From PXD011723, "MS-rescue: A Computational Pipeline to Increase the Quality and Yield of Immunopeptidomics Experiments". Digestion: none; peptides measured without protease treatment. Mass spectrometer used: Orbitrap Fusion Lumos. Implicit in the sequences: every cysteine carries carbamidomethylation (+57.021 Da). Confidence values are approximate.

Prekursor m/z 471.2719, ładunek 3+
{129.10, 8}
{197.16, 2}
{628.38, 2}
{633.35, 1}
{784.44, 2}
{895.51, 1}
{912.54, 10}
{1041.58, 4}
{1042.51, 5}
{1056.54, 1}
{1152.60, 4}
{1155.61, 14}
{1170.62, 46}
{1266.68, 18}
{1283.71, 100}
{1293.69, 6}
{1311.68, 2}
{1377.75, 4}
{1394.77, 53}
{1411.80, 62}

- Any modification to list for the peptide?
  No, there is none to report.

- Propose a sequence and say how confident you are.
  1. KLEEQRPERVK - 0.99

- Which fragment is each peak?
  1283.71 = y10; 1411.80 = precursor; 1170.62 = y9; 1266.68 = y10-NH3; 912.54 = y7; 129.10 = y1-H2O; 1041.58 = y8; 628.38 = y5; 784.44 = b6; 895.51 = y7-NH3; 633.35 = b10²⁺

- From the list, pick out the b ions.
  b6 and b10.